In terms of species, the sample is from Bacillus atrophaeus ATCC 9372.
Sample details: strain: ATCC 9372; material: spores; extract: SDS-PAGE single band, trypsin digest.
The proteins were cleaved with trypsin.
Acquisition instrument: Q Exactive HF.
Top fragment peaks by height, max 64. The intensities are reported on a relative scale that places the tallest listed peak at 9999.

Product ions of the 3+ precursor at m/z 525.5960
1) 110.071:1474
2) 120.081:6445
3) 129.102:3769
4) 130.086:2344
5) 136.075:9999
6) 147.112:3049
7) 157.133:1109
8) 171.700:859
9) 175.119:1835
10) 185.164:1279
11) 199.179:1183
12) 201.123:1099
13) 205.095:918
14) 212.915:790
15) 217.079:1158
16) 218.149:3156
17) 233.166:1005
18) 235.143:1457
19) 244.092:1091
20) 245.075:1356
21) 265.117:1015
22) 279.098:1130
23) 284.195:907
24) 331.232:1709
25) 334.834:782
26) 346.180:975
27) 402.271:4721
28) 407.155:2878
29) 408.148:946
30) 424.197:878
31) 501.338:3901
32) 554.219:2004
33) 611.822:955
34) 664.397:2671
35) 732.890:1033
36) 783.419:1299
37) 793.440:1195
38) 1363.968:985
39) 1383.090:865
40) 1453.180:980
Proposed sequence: YDQFIDEYVALAK
Confidence: 99%
Not ruled out: -
Mods: none | Theoretical neutral mass: 1573.7664 Da | Precursor error: -0.2 ppm | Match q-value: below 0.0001 | Source protein: Malate dehydrogenase (BATR1942_12745, A0ABM5M063) | Protein positions: 226-238 | Organism: Bacillus atrophaeus | Order taken from the database: Y1-D2, I5-D6
Fragment assignments:
| m/z | ion |
|---|---|
| 120.081 | immonium F |
| 129.102 | y1-18 |
| 130.086 | y1-17 |
| 136.075 | immonium Y |
| 147.112 | y1 |
| 201.123 | y2-17 |
| 217.079 | internal-DE-28 |
| 218.149 | y2 |
| 244.092 | internal-DQ |
| 245.075 | internal-DE |
| 279.098 | b2 |
| 284.195 | internal-VAL |
| 331.232 | y3 |
| 402.271 | y4 |
| 407.155 | b3 |
| 501.338 | y5 |
| 554.219 | b4 |
| 664.397 | y6 |
| 793.440 | y7 |